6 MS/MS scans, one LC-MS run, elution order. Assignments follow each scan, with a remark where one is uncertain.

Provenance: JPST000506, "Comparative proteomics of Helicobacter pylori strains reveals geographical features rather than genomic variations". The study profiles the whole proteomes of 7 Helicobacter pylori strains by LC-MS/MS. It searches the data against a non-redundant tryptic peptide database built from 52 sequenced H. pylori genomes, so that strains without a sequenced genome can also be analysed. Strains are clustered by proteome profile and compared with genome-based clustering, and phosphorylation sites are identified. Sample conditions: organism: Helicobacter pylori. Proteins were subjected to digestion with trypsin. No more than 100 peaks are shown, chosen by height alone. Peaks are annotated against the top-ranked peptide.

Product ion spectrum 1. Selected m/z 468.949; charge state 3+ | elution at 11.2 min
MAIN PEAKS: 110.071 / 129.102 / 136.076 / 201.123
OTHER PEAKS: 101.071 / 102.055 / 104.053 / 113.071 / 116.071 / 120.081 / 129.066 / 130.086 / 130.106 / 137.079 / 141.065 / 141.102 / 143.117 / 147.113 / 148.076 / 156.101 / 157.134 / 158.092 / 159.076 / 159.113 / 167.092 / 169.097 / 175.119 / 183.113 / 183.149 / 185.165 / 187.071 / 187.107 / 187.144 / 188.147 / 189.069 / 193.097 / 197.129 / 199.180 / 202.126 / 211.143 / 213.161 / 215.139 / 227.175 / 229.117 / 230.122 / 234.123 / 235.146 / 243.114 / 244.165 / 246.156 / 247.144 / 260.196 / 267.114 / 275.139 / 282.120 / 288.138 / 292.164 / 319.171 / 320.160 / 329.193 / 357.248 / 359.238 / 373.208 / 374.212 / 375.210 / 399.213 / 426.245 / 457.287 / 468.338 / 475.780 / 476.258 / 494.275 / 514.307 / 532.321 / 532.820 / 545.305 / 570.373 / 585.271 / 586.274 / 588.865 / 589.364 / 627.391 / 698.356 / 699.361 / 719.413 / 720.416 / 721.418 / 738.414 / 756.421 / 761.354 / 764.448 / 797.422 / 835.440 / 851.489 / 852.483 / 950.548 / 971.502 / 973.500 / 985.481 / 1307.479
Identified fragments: 147.11 = y1+ +K, 244.17 = y2+ +P, 457.29 = y4+ +GR, 570.37 = y5+ +L, 764.45 = y6+ +H[Carbamidomethyl], 851.49 = y7+ +S, 426.25 = y7++, 950.55 = y8+ +V, 475.78 = y8++, 532.32 = y9++ +L, 588.87 = y10++ +I, 229.12 = b2+ +DI, 129.10 = y1-H2O+, 130.09 = y1-NH3+, 201.12 = a2+, 494.28 = internal LVSH[Carbamidomethyl], 110.07 = H immonium, 130.11 = y1-H2O+ isotope, 202.13 = a2+ isotope, 230.12 = b2+ isotope, 532.82 = y9++ isotope, 589.36 = y10++ isotope
Peptide call: DIILVSH[Carbamidomethyl]LGRPK (70%)

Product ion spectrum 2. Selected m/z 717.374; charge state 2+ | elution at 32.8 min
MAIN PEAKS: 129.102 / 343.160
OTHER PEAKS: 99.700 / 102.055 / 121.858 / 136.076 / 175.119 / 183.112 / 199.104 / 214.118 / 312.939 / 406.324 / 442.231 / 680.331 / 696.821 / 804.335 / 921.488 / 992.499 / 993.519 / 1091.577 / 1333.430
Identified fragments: 175.12 = y1+ +R, 680.33 = y6+, 921.49 = y8+ +LQ, 992.50 = y9+ +A, 1091.58 = y10+ +V, 214.12 = b2+ +[Carbamidomethyl]-VG, 343.16 = b3+ +E, 442.23 = b4+ +V, 129.10 = a1+, 102.06 = E immonium
Peptide call: [Carbamidomethyl]-VGEVALQSAEFAR (70%)

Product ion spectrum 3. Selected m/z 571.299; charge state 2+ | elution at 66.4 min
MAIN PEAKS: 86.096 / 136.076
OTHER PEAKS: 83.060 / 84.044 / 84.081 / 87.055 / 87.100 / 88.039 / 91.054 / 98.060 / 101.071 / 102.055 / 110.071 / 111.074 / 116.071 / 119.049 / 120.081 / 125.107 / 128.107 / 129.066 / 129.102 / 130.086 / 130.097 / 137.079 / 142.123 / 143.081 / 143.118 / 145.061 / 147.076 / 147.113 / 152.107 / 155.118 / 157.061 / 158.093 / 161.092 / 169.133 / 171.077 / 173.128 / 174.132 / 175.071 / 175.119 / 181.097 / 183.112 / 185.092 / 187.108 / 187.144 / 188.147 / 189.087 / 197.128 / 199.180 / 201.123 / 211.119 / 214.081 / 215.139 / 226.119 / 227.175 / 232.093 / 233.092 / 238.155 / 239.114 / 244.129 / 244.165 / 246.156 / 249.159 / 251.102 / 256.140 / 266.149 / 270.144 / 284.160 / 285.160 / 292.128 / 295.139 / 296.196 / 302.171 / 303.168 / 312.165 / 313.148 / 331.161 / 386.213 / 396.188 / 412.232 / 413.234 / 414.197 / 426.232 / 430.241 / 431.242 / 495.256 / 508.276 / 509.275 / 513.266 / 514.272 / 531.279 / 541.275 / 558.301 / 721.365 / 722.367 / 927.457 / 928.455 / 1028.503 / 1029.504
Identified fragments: no ion series assigned
Peptide call: no confident match

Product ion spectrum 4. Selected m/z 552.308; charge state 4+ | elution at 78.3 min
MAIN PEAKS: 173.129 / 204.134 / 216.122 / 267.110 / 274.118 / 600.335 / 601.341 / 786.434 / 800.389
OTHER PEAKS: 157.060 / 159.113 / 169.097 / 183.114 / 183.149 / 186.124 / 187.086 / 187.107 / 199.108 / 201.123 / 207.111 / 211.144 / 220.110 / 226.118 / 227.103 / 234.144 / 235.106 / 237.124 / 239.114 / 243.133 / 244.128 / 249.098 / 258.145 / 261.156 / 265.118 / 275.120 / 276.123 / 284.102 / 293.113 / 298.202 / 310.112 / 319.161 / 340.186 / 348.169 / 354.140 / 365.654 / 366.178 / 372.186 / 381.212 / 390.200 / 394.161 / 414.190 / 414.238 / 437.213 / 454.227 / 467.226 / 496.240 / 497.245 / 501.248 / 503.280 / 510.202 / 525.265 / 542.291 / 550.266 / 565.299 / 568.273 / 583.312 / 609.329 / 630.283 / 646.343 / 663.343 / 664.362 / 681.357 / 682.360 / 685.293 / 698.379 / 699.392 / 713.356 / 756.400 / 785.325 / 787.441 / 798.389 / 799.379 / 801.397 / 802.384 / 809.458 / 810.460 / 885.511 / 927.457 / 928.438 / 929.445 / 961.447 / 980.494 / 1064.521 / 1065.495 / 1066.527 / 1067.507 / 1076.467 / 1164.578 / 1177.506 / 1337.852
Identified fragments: 261.16 = y2+ +NK, 390.20 = y3+ +E, 503.28 = y4+ +L, 600.34 = y5+ +P, 699.39 = y6+ +V, 786.43 = y7+ +S, 885.51 = y8+ +V, 267.11 = b2+ +HE, 354.14 = b3+ +S, 467.23 = b4+ +I, 568.27 = b5+ +T, 681.36 = b6+ +L, 809.46 = b7+ +K, 244.13 = y2-NH3+, 372.19 = y3-H2O+, 187.09 = y3-NH3++, 583.31 = y5-NH3+, 249.10 = b2-H2O+, 550.27 = b5-H2O+, 663.34 = b6-H2O+, 454.23 = b8-NH3++, 239.11 = a2+, 340.19 = internal PLE, 414.24 = internal LKN[Deamidated]G, 601.34 = y5+ isotope, 682.36 = b6+ isotope, 787.44 = y7+ isotope, 810.46 = b7+ isotope
Peptide call: HESITLKN[Deamidated]GLQVVSVPLENK (80%) or HESITLKNGLQ[Deamidated]VVSVPLENK (10%)

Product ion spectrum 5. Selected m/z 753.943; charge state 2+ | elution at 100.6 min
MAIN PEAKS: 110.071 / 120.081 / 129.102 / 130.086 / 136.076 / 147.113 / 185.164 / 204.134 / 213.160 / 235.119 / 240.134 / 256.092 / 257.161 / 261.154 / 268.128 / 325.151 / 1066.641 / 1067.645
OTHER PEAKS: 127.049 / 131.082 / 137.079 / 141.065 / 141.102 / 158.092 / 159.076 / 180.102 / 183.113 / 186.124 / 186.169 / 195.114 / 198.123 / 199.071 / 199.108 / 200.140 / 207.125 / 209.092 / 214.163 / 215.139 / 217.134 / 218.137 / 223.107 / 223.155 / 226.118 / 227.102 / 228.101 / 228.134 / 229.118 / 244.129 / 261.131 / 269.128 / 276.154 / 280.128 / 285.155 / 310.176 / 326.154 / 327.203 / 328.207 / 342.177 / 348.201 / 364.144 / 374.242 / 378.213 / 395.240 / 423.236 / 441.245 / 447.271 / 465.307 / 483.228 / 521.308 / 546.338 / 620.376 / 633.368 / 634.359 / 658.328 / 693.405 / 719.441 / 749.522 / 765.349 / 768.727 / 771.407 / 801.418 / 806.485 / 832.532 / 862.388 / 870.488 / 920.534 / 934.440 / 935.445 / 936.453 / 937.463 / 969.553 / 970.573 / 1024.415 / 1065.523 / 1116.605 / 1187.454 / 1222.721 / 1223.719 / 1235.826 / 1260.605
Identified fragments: 147.11 = y1+ +K, 261.15 = y2+ +N, 374.24 = y3+ +L, 521.31 = y4+ +F, 620.38 = y5+ +V, 719.44 = y6+ +V, 832.53 = y7+ +I, 1066.64 = y9+ +PH, 1222.72 = y11+ +GV, 285.16 = b2+ +[Carbamidomethyl]-QV, 342.18 = b3+ +G, 441.25 = b4+ +V, 129.10 = y1-H2O+, 130.09 = y1-NH3+, 244.13 = y2-NH3+, 268.13 = b2-NH3+, 325.15 = b3-NH3+, 423.24 = b4-H2O+, 658.33 = b6-NH3+, 771.41 = b7-NH3+, 870.49 = b8-NH3+, 969.55 = b9-NH3+, 158.09 = a1+, 257.16 = a2+, 185.16 = internal IV-CO, 200.14 = internal LN-CO, 207.13 = internal PH-CO, 213.16 = internal IV, 228.13 = internal LN, 235.12 = internal PH, 348.20 = internal PHI, 447.27 = internal VPHI, 546.34 = internal PHIVV, 693.41 = internal PHIVVF, 110.07 = H immonium, 120.08 = F immonium, 186.17 = internal IV-CO isotope, 214.16 = internal IV isotope, 326.15 = b3-NH3+ isotope, 1067.65 = y9+ isotope, 1223.72 = y11+ isotope
Peptide call: [Carbamidomethyl]-QVGVPHIVVFLNK (25%)

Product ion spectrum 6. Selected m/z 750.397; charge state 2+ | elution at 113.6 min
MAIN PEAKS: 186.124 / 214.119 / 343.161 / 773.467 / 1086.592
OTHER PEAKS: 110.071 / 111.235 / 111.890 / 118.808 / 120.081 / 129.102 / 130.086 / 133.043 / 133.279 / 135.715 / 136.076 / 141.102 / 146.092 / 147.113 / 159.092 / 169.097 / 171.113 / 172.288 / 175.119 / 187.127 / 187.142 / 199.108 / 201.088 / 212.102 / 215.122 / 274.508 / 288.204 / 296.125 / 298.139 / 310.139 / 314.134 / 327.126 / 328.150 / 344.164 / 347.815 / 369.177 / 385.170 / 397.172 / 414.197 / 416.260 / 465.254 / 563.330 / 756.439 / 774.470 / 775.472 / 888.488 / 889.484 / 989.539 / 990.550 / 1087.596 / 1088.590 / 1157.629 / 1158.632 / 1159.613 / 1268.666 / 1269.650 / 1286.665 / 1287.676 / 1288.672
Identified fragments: 175.12 = y1+ +R, 288.20 = y2+ +I, 416.26 = y3+ +Q, 563.33 = y4+ +F, 773.47 = y6+ +PL, 888.49 = y7+ +D, 989.54 = y8+ +T, 1086.59 = y9+ +P, 1157.63 = y10+ +A, 1286.67 = y11+ +E, 214.12 = b2+ +[Carbamidomethyl]-GV, 343.16 = b3+ +E, 414.20 = b4+ +A, 756.44 = y6-NH3+, 1268.67 = y11-H2O+, 1269.65 = y11-NH3+, 186.12 = a2+, 141.10 = internal AP-CO, 169.10 = internal AP, 171.11 = internal PT-CO, 199.11 = internal PT, 201.09 = internal EA, 296.13 = internal PTD-H2O, 298.14 = internal EAP, 314.13 = internal PTD, 385.17 = internal APTD, 120.08 = F immonium, 187.13 = a2+ isotope, 215.12 = b2+ isotope, 344.16 = b3+ isotope, 774.47 = y6+ isotope, 775.47 = y6+ 2nd isotope, 889.48 = y7+ isotope, 990.55 = y8+ isotope, 1087.60 = y9+ isotope, 1088.59 = y9+ 2nd isotope, 1158.63 = y10+ isotope, 1287.68 = y11+ isotope, 1288.67 = y11+ 2nd isotope
Peptide call: [Carbamidomethyl]-GVEAPTDPLFQIR (65%)